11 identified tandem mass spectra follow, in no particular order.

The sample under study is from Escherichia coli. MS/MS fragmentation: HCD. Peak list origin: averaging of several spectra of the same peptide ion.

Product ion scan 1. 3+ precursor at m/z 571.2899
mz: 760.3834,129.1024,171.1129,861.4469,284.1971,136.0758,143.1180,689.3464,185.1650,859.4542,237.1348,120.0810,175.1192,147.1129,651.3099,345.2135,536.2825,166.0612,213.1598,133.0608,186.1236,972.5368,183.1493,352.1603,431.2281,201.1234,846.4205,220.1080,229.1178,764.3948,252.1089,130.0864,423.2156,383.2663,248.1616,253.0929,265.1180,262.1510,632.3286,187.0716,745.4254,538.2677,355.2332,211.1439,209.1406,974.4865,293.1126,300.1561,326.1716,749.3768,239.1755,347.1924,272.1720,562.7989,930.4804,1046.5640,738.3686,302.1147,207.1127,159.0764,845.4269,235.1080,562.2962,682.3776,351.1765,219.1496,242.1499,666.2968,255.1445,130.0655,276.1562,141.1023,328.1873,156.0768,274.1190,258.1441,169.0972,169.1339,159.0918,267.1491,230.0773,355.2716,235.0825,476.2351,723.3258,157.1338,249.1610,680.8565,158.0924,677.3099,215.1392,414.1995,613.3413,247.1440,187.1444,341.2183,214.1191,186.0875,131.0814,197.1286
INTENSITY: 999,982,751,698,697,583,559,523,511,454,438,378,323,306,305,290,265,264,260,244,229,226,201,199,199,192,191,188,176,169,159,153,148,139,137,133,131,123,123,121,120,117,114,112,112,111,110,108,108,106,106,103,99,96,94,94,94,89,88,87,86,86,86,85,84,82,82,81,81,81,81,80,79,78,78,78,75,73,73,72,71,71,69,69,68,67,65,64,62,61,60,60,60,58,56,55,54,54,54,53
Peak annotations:
175.1192	y1+
272.1720	y2+
536.2825	y4+
651.3099	y5+
764.3948	y6+
861.4469	y7+
431.2281	y7++
1046.5640	y9+
680.8565	y11++
738.3686	y12++
538.2677	y13+++
237.1348	b2+
352.1603	b3+
666.2968	b5+
723.3258	b6+
158.0924	y1-NH3+
255.1445	y2-NH3+
209.1406	a2+
326.1716	int PLD
136.0758	Y immonium
159.0918	W immonium
ID: VHDWQGKPLDYTPR
How sure: 99%

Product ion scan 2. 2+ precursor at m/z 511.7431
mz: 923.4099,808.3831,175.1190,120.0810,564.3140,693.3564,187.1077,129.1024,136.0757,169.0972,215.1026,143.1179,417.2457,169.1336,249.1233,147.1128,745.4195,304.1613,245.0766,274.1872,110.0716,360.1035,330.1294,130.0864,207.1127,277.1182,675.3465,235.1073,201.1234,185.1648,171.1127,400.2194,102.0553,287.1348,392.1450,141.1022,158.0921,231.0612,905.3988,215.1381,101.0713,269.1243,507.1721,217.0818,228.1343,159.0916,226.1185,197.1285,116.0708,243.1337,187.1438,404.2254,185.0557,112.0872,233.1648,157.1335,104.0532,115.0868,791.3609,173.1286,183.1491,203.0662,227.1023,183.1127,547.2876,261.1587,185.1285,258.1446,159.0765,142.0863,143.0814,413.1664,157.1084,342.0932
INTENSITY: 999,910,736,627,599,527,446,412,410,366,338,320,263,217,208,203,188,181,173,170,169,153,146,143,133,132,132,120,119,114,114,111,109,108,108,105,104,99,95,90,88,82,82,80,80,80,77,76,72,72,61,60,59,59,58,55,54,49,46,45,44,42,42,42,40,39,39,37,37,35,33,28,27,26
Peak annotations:
175.1190	y1+
304.1613	y2+
417.2457	y3+
564.3140	y4+
693.3564	y5+
808.3831	y6+
923.4099	y7+
215.1026	b2+
330.1294	b3+
157.1084	y1-H2O+
158.0921	y1-NH3+
287.1348	y2-NH3+
400.2194	y3-NH3+
547.2876	y4-NH3+
675.3465	y5-H2O+
791.3609	y6-NH3+
905.3988	y7-H2O+
187.1077	a2+
203.0662	int DD-CO
215.1381	int IE-CO
217.0818	int DE-CO
231.0612	int DD
233.1648	int FI-CO
243.1337	int IE
245.0766	int DE
249.1233	int EF-CO
261.1587	int FI
277.1182	int EF
342.0932	int DDE-H2O
360.1035	int DDE
392.1450	int DEF
507.1721	int DDEF
102.0553	E immonium
112.0872	R-NH3 immonium
120.0810	F immonium
ID: VDDEFIER
How sure: 99%

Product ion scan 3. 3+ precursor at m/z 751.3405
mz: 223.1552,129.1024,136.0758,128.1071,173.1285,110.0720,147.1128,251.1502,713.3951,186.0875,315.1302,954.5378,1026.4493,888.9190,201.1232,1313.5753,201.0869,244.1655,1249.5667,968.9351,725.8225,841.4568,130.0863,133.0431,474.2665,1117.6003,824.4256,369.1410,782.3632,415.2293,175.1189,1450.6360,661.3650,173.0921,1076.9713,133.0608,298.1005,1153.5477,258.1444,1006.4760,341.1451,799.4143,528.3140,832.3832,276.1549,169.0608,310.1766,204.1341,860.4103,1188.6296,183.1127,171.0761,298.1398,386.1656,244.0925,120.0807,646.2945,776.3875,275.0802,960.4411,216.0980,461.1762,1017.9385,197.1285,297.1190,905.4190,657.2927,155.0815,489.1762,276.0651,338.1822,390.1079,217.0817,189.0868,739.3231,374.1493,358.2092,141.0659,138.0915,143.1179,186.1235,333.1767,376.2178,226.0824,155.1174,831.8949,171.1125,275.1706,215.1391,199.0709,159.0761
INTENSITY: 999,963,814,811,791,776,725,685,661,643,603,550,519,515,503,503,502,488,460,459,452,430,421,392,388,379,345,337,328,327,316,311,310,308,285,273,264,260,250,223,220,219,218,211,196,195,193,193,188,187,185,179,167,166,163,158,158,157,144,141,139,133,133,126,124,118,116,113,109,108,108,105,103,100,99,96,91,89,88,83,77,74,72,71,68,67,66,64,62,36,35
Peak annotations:
147.1128	y1+
204.1341	y2+
275.1706	y3+
138.0915	y3++
376.2178	y4+
661.3650	y6+
776.3875	y7+
1006.4760	y9+
1153.5477	y10+
1313.5753	y11+
657.2927	y11++
1450.6360	y12+
725.8225	y12++
782.3632	y13++
831.8949	y14++
860.4103	y15++
888.9190	y16++
968.9351	y17++
646.2945	y17+++
1026.4493	y18++
1076.9713	y19++
201.1232	b2+
129.1024	y1-H2O+
130.0863	y1-NH3+
186.1235	y2-H2O+
258.1444	y3-NH3+
358.2092	y4-H2O+
1017.9385	y18-NH3++
183.1127	b2-H2O+
298.1398	b3-H2O+
173.1285	a2+
275.0802	int C[+57.0215]GG
374.1493	int C[+57.0215]GGV
390.1079	int DC[+57.0215]GG
110.0720	H immonium
120.0807	F immonium
133.0431	C(cam) immonium
ID: VTDC[+57.0215]GGVLHC[+57.0215]FTEDRETAGK
How sure: 99%

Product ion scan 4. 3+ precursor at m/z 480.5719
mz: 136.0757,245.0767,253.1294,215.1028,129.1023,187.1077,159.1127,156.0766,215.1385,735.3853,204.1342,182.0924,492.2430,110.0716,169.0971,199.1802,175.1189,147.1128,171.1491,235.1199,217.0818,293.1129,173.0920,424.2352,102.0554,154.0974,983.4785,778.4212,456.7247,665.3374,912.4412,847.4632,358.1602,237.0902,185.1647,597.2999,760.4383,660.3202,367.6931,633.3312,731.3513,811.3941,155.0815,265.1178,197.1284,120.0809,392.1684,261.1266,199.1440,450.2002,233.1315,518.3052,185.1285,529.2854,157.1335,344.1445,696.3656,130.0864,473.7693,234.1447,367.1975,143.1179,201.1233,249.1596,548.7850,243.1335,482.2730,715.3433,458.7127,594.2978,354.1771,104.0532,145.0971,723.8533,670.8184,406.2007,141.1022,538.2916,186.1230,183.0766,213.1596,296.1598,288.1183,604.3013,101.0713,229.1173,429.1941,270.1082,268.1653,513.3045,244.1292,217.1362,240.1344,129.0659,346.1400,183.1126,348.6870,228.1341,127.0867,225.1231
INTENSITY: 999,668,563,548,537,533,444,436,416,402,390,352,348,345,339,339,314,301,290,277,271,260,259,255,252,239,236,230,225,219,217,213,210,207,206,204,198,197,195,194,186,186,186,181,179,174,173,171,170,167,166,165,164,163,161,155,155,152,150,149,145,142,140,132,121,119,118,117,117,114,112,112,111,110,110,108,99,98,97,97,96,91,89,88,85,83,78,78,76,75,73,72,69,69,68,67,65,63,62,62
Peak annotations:
156.0766	y1+
253.1294	y2+
354.1771	y3+
482.2730	y4+
597.2999	y5+
696.3656	y6+
348.6870	y6++
811.3941	y7+
406.2007	y7++
912.4412	y8+
456.7247	y8++
983.4785	y9+
492.2430	y9++
548.7850	y10++
670.8184	y12++
215.1028	b2+
344.1445	b3+
594.2978	b11++
235.1199	y2-H2O+
604.3013	y11-H2O++
187.1077	a2+
270.1082	int ATD-H2O
288.1183	int ATD
358.1602	int DEI
429.1941	int DEIA
102.0554	E immonium
110.0716	H immonium
ID: VDEIATDVDKTPH
How sure: 99%

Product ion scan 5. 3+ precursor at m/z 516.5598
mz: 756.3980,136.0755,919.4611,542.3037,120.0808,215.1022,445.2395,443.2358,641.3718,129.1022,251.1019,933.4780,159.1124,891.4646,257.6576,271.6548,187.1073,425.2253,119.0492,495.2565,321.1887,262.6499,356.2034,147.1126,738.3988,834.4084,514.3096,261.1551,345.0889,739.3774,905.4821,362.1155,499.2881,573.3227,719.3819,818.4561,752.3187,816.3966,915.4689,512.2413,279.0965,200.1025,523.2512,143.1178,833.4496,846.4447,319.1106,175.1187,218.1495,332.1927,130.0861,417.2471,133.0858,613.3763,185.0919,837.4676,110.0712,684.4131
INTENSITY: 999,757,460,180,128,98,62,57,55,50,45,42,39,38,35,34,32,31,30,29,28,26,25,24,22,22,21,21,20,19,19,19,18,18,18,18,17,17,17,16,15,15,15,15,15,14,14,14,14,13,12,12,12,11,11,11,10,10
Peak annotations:
147.1126	y1+
261.1551	y2+
523.2512	y4+
752.3187	y6+
187.1073	b2+
129.1022	y1-H2O+
130.0861	y1-NH3+
159.1124	a2+
120.0808	F immonium
136.0755	Y immonium
ID: VSDPSYFNDFDNK
How sure: 90%

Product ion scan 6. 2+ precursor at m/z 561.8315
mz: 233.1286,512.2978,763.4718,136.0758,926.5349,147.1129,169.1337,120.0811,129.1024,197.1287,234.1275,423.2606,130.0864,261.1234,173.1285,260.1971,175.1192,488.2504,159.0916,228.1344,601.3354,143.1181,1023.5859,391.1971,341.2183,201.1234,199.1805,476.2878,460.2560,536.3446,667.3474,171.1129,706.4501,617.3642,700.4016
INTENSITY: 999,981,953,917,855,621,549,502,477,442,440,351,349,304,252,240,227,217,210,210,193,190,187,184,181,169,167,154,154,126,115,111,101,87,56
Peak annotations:
147.1129	y1+
260.1971	y2+
423.2606	y3+
536.3446	y4+
706.4501	y6+
763.4718	y7+
926.5349	y8+
1023.5859	y9+
512.2978	y9++
197.1287	b2+
700.4016	b7+
129.1024	y1-H2O+
130.0864	y1-NH3+
169.1337	a2+
143.1181	int GL-CO
171.1129	int GL
228.1344	int GGL
233.1286	int PY-CO
261.1234	int PY
341.2183	int GGLI
391.1971	int YGGL
488.2504	int PYGGL
601.3354	int PYGGLI
136.0758	Y immonium
ID: VPYGGLIYIK
How sure: 99%

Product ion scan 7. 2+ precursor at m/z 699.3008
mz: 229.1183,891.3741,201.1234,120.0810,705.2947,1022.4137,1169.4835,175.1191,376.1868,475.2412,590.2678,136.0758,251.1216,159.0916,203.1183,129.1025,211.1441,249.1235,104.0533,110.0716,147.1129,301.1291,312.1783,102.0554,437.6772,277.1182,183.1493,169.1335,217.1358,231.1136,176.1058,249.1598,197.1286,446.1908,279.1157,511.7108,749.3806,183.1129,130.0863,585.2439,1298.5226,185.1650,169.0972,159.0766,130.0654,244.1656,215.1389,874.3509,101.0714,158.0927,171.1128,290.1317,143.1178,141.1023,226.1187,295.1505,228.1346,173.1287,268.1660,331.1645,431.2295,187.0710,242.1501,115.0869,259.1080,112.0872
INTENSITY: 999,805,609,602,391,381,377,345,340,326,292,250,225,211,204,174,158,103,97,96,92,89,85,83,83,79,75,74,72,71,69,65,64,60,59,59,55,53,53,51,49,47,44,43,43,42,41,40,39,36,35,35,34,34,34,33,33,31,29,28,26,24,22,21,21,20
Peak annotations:
175.1191	y1+
312.1783	y2+
475.2412	y3+
590.2678	y4+
705.2947	y5+
891.3741	y6+
446.1908	y6++
1022.4137	y7+
511.7108	y7++
1169.4835	y8+
585.2439	y8++
1298.5226	y9+
229.1183	b2+
376.1868	b3+
158.0927	y1-NH3+
295.1505	y2-NH3+
874.3509	y6-NH3+
437.6772	y6-NH3++
201.1234	a2+
249.1235	int EF-CO
251.1216	int FM-CO
259.1080	int EF-H2O
277.1182	int EF
279.1157	int FM
301.1291	int YH
102.0554	E immonium
104.0533	M immonium
110.0716	H immonium
112.0872	R-NH3 immonium
120.0810	F immonium
136.0758	Y immonium
159.0916	W immonium
ID: VEFMWDDYHR
How sure: 99%

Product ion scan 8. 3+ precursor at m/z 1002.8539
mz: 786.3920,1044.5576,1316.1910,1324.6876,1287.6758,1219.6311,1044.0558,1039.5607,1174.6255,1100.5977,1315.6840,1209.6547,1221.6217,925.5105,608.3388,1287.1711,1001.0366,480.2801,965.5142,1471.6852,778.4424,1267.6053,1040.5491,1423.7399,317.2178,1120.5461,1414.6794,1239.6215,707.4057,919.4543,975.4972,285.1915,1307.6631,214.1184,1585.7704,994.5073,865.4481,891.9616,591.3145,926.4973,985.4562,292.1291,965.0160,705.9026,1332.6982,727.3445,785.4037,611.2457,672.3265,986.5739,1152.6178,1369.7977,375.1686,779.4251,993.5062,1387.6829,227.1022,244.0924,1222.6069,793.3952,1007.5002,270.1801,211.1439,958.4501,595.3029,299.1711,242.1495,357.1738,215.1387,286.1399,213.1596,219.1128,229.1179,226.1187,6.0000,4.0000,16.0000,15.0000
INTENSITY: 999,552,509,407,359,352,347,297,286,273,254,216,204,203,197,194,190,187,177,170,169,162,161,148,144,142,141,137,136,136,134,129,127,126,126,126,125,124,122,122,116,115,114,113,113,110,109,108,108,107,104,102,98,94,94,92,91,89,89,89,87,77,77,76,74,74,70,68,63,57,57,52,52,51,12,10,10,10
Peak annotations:
317.2178	y3+
480.2801	y4+
608.3388	y5+
707.4057	y6+
778.4424	y7+
925.5105	y8+
1039.5607	y9+
1209.6547	y11+
1324.6876	y12+
1423.7399	y13+
214.1184	b3+
591.3145	y5-NH3+
1307.6631	y12-NH3+
727.3445	b14-NH3++
919.4543	b18-NH3++
975.4972	b19-H2O++
270.1801	int GLV
286.1399	int DGL
299.1711	int AVQ
1040.5491	y9+ M+1
ID: VGGVATYRNSNFFGLVDGLNFAVQYLGK
How sure: 90%

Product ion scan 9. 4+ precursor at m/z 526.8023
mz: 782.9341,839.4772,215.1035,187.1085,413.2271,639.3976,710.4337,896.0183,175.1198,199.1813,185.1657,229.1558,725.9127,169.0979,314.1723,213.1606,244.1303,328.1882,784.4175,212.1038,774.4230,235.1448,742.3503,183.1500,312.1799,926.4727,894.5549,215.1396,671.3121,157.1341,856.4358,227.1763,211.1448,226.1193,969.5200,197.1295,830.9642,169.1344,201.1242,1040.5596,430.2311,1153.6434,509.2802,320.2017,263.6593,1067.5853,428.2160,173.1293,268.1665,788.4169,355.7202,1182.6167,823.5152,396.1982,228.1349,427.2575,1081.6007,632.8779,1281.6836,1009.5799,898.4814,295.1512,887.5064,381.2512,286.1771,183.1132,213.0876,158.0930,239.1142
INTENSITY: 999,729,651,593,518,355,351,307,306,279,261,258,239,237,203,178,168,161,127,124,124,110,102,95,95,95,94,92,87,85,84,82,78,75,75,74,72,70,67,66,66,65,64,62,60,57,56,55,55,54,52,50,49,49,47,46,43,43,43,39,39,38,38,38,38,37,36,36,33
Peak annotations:
175.1198	y1+
312.1799	y2+
413.2271	y3+
263.6593	y4++
639.3976	y5+
320.2017	y5++
710.4337	y6+
355.7202	y6++
823.5152	y7+
894.5549	y8+
1009.5799	y9+
632.8779	y11++
725.9127	y13++
782.9341	y14++
839.4772	y15++
896.0183	y16++
215.1035	b2+
314.1723	b3+
427.2575	b4+
1281.6836	b12+
158.0930	y1-NH3+
295.1512	y2-NH3+
396.1982	y3-NH3+
509.2802	y4-NH3+
774.4230	y14-NH3++
830.9642	y15-NH3++
887.5064	y16-NH3++
187.1085	a2+
286.1771	a3+
185.1657	int VL-CO
197.1295	int IT-H2O
199.1813	int LI-CO
213.1606	int VL
215.1396	int IT
227.1763	int LI
228.1349	int IN
239.1142	int TH
328.1882	int DVL
ID: VDVLINGERVDALALITHR
How sure: 99%

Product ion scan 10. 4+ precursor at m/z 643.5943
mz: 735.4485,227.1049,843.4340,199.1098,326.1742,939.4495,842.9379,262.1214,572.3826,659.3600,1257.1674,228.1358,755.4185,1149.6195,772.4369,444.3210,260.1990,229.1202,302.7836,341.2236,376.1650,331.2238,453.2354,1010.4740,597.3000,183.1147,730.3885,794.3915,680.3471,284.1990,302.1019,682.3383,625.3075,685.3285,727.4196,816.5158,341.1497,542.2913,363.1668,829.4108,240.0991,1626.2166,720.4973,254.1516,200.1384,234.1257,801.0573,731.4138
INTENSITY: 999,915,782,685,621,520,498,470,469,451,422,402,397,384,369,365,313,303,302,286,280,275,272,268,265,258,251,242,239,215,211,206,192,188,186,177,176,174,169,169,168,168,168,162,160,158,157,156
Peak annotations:
260.1990	y2+
444.3210	y4+
572.3826	y5+
735.4485	y6+
1149.6195	y10+
326.1742	b3+
682.3383	b6+
939.4495	b8+
1010.4740	b9+
772.4369	y14-H2O++
302.1019	int GED
341.1497	int PEN
363.1668	int YQA
ID: VPENLEEQAISLVGEDLYQALIK
How sure: 90%

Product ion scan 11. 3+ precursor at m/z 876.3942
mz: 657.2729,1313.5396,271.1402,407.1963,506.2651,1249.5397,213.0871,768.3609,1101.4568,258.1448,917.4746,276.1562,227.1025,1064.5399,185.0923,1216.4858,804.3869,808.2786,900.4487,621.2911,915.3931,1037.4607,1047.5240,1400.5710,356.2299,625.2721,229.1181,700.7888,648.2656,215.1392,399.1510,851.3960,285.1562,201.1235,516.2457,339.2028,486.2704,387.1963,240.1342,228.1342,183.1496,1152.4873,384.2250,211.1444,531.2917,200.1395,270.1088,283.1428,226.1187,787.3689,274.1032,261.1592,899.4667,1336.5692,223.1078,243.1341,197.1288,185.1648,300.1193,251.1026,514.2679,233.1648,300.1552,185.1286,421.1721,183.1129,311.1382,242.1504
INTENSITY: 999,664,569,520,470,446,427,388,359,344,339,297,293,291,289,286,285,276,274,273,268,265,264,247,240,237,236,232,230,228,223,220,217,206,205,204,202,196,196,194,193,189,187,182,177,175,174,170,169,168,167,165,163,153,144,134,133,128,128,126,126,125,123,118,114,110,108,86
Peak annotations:
276.1562	y2+
407.1963	y3+
506.2651	y4+
621.2911	y5+
768.3609	y6+
915.3931	y7+
1101.4568	y9+
1216.4858	y10+
1313.5396	y11+
657.2729	y11++
1400.5710	y12+
700.7888	y12++
271.1402	b3+
384.2250	b4+
531.2917	b5+
804.3869	b8+
917.4746	b9+
1064.5399	b10+
258.1448	y2-H2O+
851.3960	y7-CH4SO+
1037.4607	y9-CH4SO+
1152.4873	y10-CH4SO+
1249.5397	y11-CH4SO+
625.2721	y11-CH4SO++
648.2656	y11-H2O++
1336.5692	y12-CH4SO+
514.2679	b5-NH3+
787.3689	b8-NH3+
899.4667	b9-H2O+
900.4487	b9-NH3+
1047.5240	b10-NH3+
356.2299	a4+
185.0923	int SP
200.1395	int NL-CO
201.1235	int DL-CO
213.0871	int PD
223.1078	int YS-CO
228.1342	int NL
229.1181	int DL
233.1648	int LF-CO
251.1026	int YS
261.1592	int LF
270.1088	int PDG
274.1032	int SAD
283.1428	int FY-CO
285.1562	int GNL
300.1193	int SPD
300.1552	int ADL
311.1382	int FY
399.1510	int PDGE
421.1721	int FSAD
ID: VGNLFSADLFYSPDGEM[+15.9949]FDVMEK
How sure: 99%